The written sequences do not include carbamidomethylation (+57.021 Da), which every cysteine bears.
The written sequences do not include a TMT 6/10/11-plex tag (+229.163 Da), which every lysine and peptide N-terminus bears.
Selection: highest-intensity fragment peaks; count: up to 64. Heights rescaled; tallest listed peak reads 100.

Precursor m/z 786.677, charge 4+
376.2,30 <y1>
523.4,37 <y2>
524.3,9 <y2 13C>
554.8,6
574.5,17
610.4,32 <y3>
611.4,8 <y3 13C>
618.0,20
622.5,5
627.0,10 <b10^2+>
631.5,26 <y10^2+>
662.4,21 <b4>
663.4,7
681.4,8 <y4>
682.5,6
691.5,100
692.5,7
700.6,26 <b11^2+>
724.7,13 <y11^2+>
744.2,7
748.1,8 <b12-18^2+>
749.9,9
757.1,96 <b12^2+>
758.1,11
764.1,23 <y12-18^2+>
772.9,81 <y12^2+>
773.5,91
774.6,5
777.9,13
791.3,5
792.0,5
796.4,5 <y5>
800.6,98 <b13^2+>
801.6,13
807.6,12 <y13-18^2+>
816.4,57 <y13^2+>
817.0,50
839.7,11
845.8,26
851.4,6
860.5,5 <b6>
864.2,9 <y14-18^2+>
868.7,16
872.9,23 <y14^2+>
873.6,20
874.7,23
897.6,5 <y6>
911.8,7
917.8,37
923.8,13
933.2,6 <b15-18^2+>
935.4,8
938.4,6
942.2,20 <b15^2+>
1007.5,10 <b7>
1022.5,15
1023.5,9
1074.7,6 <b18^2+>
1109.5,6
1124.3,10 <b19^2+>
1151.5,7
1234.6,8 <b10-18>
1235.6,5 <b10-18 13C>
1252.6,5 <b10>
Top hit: LFTAPTFTGSFLSPWPPAVTDASFK
Confidence in the match: 0.99
PTMs: only the fixed ones
Formula: C146[13C]8H225N29[15N]2O39
Monoisotopic mass: 3142.6785 Da
Bond coverage: 16 of 24
From protein: Sphingomyelin phosphodiesterase 4 (SMPD4, Q9NXE4)
Position in protein: 542-566
Precursor neutral mass: 3142.679 Da
Order taken from the database: L1-A4, P5-T6, T8-S10, P16-A18

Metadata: Species of origin: Homo sapiens. Sample details: fraction: 17. The digestion used trypsin. Measured on Orbitrap Fusion Lumos (CID). Fragment tolerance: 0.5 m/z.